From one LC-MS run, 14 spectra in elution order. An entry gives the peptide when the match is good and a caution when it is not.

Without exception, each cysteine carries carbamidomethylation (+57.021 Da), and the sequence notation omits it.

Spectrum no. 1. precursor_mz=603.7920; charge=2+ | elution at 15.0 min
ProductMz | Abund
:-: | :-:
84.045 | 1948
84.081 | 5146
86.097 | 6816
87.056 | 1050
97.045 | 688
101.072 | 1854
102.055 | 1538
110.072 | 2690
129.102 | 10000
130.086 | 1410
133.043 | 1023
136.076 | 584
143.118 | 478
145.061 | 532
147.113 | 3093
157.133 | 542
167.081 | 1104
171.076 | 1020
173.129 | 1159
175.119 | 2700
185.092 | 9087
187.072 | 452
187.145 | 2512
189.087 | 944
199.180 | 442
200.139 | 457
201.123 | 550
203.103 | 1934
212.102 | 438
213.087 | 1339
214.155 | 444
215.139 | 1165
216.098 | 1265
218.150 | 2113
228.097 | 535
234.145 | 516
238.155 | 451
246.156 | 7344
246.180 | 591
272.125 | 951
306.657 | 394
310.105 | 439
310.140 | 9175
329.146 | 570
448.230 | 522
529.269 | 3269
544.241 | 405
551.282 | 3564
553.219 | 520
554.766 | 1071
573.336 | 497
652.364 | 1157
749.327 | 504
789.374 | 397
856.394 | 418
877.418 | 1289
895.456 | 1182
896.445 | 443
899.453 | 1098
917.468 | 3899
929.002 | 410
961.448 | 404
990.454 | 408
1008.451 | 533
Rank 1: unknown

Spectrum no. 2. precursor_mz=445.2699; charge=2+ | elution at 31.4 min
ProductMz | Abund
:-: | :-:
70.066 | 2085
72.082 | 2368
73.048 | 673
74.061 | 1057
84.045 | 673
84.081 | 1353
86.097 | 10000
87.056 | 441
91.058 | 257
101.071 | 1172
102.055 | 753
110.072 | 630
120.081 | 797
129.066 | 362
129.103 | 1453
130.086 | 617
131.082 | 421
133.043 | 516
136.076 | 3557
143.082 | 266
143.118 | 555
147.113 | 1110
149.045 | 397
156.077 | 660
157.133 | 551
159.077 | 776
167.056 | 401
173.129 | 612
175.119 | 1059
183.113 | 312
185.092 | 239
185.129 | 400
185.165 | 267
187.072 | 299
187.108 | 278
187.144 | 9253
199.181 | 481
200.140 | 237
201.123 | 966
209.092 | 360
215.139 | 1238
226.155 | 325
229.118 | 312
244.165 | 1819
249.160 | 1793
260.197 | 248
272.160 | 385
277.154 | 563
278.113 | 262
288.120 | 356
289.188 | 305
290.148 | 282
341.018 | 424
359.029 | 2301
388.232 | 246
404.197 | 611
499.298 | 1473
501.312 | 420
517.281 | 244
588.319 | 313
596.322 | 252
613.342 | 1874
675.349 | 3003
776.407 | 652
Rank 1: unassigned

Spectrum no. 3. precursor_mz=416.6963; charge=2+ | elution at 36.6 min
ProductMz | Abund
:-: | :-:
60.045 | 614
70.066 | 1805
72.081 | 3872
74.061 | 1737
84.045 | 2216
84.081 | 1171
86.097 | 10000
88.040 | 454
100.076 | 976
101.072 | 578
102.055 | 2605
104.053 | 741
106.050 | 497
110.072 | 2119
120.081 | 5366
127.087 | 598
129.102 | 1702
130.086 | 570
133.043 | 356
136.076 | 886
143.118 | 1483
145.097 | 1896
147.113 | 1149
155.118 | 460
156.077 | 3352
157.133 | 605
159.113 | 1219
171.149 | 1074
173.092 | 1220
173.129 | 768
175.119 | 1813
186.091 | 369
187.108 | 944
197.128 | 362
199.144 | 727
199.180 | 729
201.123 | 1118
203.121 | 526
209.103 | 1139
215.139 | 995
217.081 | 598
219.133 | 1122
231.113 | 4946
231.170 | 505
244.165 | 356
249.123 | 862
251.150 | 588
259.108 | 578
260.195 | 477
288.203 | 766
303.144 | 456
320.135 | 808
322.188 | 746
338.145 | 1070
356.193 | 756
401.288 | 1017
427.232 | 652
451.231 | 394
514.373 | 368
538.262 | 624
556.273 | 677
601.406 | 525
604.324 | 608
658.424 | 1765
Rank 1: EFEAHLS - probable, 90%
Theoretical neutral mass: 831.3763 Da | Species: Giardia intestinalis
Peak identities: Imm-S = 60.05 | Imm-E-H2O = 84.05 | Imm-L/I = 86.10 | y1-H2O = 88.04 | a1 = 102.06 | y1 = 106.05 | Imm-H = 110.07 | Imm-F = 120.08 | y2-H2O = 201.12 | y2 = 219.13 | a2 = 249.12 | b2-H2O = 259.11 | int. EAH-H2O = 320.14 | int. AHL = 322.19 | int. EAH = 338.15 | y3 = 356.19 | y4 = 427.23 | int. EAHL = 451.23 | y5-H2O = 538.26 | y5 = 556.27

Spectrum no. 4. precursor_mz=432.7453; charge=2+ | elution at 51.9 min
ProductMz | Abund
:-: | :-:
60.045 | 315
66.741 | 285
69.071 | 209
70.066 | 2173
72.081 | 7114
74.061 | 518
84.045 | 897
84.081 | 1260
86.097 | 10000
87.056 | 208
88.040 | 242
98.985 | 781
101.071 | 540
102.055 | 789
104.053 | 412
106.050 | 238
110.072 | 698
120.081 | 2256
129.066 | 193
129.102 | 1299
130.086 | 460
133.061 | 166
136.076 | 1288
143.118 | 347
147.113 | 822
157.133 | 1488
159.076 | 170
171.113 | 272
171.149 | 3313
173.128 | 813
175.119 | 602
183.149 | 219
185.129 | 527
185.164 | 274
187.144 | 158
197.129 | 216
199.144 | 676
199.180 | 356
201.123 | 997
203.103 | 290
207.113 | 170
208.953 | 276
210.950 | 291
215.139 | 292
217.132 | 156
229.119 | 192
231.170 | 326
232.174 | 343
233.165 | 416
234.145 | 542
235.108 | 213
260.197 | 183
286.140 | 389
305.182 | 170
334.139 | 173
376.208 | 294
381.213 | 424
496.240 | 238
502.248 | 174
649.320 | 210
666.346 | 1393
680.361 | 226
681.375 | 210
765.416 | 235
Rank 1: not identified

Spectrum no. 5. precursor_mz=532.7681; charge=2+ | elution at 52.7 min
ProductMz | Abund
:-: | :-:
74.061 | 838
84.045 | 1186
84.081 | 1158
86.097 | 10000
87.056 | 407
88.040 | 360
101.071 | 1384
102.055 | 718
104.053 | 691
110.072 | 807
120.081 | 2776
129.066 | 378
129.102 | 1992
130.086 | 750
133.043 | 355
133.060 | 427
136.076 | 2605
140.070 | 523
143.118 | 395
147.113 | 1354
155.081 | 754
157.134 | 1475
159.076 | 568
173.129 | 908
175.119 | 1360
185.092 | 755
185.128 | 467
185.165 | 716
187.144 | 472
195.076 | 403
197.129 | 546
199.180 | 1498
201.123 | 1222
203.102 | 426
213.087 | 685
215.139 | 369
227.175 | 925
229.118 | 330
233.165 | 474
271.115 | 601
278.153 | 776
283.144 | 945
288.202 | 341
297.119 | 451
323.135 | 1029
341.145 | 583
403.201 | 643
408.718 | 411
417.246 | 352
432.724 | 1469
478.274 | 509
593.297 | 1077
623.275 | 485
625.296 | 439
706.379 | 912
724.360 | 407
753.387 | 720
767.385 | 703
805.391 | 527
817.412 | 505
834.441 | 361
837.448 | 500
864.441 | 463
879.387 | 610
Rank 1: ETQLDSIMK - probable, 95%
Theoretical neutral mass: 1063.5220 Da | Species: Giardia intestinalis
Peak identities: Imm-T = 74.06 | Imm-E-H2O = 84.05 | Imm-K-NH3 = 84.08 | Imm-L/I = 86.10 | Imm-D = 88.04 | Imm-Q = 101.07 | a1 = 102.06 | Imm-M = 104.05 | y1-H2O = 129.10 | y1-NH3 = 130.09 | y1 = 147.11 | a2 = 203.10 | b2-H2O = 213.09 | y2 = 278.15 | b3-H2O = 341.15 | y7-H2O^2 = 408.72 | y4 = 478.27 | y5 = 593.30 | y6 = 706.38 | y7-NH3 = 817.41 | y7 = 834.44

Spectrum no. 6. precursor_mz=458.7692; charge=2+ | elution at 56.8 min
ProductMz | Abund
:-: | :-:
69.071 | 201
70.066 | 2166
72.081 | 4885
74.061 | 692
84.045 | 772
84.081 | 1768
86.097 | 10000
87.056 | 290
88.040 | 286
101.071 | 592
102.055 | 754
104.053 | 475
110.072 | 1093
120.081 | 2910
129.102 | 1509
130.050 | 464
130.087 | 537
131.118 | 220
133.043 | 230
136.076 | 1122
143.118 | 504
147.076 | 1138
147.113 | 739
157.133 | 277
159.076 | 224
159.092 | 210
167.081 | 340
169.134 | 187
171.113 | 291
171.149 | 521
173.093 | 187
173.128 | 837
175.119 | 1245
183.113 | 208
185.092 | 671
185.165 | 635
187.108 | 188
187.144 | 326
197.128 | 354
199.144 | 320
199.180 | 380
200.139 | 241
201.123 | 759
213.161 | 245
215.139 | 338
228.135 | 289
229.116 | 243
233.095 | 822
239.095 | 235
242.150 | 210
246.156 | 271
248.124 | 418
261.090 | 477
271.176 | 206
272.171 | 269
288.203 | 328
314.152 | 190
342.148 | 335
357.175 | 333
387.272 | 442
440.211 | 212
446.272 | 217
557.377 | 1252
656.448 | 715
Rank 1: EMVVAVLR - likely, 70% or something unlisted - unlikely, 30%
Peak identities: Imm-V = 72.08 | Imm-E-H2O = 84.05 | Imm-L/I = 86.10 | a1 = 102.06 | Imm-M = 104.05 | int. VA-CO = 143.12 | int. VA = 171.11 | int. VV-CO = 171.15 | y1 = 175.12 | int. VL-CO = 185.17 | int. VV = 199.14 | int. VL = 213.16 | a2 = 233.10 | b2 = 261.09 | y2-NH3 = 271.18 | y2 = 288.20 | b3-H2O = 342.15 | y3 = 387.27 | y5 = 557.38 | y6 = 656.45

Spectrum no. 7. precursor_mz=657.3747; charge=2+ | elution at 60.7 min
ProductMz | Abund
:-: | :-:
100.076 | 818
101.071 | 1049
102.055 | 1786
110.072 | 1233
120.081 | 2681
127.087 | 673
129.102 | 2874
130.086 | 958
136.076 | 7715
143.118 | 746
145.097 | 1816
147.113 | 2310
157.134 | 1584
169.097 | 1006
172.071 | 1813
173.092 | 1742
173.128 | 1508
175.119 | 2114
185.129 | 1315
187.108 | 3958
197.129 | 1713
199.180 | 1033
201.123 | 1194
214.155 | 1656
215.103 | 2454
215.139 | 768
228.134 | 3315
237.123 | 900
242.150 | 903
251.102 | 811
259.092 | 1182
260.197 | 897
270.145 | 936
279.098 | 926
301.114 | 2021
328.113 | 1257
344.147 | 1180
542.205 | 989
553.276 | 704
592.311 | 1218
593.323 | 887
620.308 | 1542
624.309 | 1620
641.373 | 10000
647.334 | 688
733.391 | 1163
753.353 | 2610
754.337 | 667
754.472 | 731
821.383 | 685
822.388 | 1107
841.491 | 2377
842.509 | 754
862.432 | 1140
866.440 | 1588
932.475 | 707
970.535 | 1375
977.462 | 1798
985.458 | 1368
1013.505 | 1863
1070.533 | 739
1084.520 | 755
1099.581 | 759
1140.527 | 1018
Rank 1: unidentified
Part of the spectrum fits: NGEFLEAYSGAR [z=2] - b2 = 172.07 | y1 = 175.12 | b3 = 301.11 | y5 = 553.28 | y6 = 624.31 | y7 = 753.35 | y8 = 866.44 | y9 = 1013.51

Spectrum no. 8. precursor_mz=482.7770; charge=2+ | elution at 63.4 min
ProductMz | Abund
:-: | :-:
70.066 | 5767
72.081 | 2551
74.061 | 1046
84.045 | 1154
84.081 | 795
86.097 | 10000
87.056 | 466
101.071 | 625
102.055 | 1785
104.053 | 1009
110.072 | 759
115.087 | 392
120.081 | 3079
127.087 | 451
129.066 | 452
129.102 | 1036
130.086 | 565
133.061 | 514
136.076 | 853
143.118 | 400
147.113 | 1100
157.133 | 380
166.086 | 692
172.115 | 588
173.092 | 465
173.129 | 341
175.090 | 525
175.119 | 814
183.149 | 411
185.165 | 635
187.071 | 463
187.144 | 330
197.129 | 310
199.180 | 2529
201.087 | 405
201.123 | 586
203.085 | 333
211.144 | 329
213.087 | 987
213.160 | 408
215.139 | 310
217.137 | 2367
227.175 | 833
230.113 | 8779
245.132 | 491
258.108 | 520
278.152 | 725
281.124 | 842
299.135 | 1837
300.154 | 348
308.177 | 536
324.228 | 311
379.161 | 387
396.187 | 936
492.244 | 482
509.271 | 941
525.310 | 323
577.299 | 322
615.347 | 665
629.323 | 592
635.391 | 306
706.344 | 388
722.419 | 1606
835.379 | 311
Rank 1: no confident match

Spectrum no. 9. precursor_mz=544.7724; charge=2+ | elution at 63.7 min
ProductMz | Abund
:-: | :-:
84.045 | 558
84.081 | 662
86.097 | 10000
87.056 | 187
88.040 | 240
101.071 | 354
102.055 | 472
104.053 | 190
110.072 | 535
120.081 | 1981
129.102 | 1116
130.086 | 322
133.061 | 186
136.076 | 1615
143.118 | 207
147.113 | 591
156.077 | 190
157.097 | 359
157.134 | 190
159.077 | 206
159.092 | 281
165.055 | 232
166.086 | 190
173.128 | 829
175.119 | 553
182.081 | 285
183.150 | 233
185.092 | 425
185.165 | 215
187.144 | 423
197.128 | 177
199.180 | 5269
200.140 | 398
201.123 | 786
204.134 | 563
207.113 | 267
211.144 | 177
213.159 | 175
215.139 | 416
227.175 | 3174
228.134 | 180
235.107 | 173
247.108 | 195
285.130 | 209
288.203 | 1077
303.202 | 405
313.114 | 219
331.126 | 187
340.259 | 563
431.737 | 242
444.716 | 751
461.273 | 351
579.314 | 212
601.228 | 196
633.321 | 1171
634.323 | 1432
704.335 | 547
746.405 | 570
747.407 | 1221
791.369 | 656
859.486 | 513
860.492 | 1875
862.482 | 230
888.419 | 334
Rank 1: LSPSWDDLR - likely, 65% or something unlisted - unlikely, 35%
Peak identities: Imm-L/I = 86.10 | Imm-D = 88.04 | Imm-W = 159.09 | a2 = 173.13 | y1 = 175.12 | b2 = 201.12 | y2 = 288.20 | y7^2 = 444.72 | int. PSWDD = 601.23 | y5 = 704.34 | y6 = 791.37 | y7 = 888.42

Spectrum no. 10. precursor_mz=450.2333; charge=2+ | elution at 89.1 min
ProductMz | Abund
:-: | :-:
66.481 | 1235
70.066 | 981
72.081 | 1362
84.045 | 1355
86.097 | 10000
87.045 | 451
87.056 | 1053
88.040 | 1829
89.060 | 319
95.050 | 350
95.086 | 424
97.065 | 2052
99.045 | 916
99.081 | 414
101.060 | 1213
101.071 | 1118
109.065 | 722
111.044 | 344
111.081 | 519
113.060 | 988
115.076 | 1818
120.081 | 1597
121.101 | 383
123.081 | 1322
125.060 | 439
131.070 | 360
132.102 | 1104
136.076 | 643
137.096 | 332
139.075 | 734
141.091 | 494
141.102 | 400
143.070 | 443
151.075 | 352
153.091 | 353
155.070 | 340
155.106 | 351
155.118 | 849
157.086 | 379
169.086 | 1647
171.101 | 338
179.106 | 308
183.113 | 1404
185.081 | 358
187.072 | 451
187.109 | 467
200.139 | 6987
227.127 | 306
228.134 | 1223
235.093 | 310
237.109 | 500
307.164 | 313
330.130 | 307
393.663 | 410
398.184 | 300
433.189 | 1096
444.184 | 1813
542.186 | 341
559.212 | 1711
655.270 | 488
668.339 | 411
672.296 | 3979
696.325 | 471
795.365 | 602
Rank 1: unassigned

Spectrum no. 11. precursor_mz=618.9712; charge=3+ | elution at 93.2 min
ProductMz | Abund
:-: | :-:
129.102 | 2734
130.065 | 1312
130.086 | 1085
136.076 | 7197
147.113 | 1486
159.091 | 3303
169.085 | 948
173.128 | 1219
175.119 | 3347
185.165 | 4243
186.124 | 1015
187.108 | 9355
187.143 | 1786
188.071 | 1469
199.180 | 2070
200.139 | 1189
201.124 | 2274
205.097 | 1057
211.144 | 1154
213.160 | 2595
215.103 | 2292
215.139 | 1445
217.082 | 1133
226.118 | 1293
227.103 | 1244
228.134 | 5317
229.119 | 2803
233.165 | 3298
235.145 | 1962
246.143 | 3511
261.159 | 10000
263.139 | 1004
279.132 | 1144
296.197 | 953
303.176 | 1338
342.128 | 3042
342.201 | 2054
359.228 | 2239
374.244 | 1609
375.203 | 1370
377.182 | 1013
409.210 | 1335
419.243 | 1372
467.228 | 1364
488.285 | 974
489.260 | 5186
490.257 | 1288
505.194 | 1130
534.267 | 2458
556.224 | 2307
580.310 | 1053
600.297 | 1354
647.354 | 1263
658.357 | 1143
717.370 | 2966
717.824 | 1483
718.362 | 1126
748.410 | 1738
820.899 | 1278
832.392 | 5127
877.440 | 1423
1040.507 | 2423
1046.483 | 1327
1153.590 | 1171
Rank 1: DVDENKLYETIDMLR selected as M+1 - probable, 90%
Theoretical neutral mass: 1852.8877 Da
Peak identities: Imm-Y = 136.08 | y1 = 175.12 | a2 = 187.11 | b2 = 215.10 | y3 = 419.24 | y4 = 534.27 | y5 = 647.35 | y7 = 877.44 | y8 = 1040.51 | y9 = 1153.59

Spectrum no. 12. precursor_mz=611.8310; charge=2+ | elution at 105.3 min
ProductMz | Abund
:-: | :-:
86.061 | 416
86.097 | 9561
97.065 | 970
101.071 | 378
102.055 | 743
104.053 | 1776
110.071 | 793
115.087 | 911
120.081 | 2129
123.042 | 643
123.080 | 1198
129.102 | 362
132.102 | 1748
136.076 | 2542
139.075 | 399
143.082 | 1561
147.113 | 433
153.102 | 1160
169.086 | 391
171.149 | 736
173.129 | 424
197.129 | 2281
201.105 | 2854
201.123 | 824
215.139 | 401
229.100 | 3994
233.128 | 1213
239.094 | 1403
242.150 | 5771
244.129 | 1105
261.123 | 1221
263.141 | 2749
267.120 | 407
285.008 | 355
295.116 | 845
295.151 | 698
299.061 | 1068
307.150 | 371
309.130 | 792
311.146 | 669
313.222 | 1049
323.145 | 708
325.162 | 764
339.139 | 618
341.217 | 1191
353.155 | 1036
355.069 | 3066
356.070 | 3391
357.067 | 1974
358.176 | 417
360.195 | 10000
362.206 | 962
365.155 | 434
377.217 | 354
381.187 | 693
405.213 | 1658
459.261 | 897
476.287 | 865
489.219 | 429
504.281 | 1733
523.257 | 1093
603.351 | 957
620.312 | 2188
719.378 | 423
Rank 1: unidentified

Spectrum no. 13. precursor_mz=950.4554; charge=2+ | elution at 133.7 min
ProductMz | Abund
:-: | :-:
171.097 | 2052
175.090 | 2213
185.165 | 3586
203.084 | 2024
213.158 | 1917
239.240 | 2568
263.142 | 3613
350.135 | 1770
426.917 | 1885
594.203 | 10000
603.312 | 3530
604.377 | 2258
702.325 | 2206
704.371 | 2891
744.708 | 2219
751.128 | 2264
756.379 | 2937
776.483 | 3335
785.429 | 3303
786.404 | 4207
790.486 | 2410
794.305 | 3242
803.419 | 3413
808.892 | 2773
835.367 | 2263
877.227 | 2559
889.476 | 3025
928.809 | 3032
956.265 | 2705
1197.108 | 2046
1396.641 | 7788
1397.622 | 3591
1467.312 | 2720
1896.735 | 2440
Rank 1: IVENFTVSFDEDVAAML - probable, 90%
Theoretical neutral mass: 1898.8972 Da | Species: Giardia intestinalis
Peak identities: a2 = 185.17 | b2 = 213.16 | y2 = 263.14 | int. SFD = 350.14 | b5 = 603.31 | b6 = 704.37 | b7-H2O = 785.43 | b7-NH3 = 786.40 | b7 = 803.42 | b12 = 1396.64

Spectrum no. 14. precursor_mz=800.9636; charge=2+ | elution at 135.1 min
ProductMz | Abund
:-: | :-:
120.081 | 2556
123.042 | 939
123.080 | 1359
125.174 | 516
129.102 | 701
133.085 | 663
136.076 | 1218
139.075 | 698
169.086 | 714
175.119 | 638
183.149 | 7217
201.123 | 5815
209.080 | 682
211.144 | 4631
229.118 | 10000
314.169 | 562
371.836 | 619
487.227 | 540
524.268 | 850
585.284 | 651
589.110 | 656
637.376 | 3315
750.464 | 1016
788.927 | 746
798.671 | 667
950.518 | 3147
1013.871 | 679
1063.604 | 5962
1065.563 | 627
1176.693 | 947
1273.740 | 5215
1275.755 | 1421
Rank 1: DLVPILAELIFTEK - probable, 90%
Theoretical neutral mass: 1599.9124 Da | Species: Giardia intestinalis
Peak identities: Imm-F = 120.08 | y1-H2O = 129.10 | int. PI-CO = 183.15 | a2 = 201.12 | int. PI = 211.14 | b2 = 229.12 | int. LAE = 314.17 | y4 = 524.27 | y11^2 = 637.38 | y8 = 950.52 | y9 = 1063.60 | y10 = 1176.69 | y11 = 1273.74

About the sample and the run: Taxon: Giardia lamblia ATCC 50803. Proteomic comparison of two UV-mutagenesis-derived, in vitro selected metronidazole-resistant Giardia intestinalis lines (M1, M2) and a spontaneous sensitive revertant (M1NR) with their parental line WB-C6, to find changes underlying metronidazole resistance. Four replicates per line were grown without metronidazole; M1 was also grown with 20 µM metronidazole. Experimental condition: material: trophozoite cells; medium: TYI-S-33; strain: WB-C6; genotype: parental, metronidazole sensitive. Proteolytic enzyme: trypsin. How were the spectra acquired? On Q Exactive Plus, using HCD.